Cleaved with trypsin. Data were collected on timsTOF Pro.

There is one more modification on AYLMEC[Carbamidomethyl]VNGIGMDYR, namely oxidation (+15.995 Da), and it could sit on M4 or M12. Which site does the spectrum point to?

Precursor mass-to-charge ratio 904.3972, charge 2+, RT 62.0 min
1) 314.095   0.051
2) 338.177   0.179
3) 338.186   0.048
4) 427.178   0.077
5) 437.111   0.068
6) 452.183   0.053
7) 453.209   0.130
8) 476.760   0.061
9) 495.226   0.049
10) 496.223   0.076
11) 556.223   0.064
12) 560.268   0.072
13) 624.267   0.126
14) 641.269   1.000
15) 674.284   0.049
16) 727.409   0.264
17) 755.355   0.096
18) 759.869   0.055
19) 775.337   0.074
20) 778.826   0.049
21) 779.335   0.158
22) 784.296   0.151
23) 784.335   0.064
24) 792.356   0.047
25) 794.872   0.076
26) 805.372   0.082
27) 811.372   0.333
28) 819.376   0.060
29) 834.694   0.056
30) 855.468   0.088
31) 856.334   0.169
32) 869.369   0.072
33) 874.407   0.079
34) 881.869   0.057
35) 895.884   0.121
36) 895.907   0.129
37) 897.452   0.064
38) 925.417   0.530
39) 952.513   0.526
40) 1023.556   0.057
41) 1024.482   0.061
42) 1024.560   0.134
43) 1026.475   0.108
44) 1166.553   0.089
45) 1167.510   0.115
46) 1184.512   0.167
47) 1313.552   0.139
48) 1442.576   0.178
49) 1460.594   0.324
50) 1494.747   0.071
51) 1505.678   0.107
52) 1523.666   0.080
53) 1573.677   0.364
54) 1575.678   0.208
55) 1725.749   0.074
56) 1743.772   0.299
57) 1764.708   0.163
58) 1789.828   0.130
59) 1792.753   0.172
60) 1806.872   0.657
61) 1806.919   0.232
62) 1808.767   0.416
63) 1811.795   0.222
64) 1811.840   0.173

M4 bears the modification, and the peptide is AYLM[Oxidation]EC[Carbamidomethyl]VNGIGMDYR. Placement on M4 fits y5+ at 641.269, y7+ at 811.372 and y8+ at 925.417; placement on M12 does not.

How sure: 99%
Peak assignments: [(641.269, "y5+"), (925.417, "y8+"), (1573.677, "y13+"), (811.372, "y7+"), (1460.594, "y12+"), (1442.576, "y12-H2O+"), (1184.512, "y10+"), (784.296, "b6+"), (1313.552, "y11+"), (453.209, "y3+"), (624.267, "b5+"), (895.884, "precursor-NH3++"), (1167.510, "b10+"), (560.268, "b5-CH4SO+"), (437.111, "internal-M[Oxidation]EC[Carbamidomethyl]"), (1024.482, "y9+"), (495.226, "b4+"), (778.826, "y13-NH3++"), (338.186, "y2+")]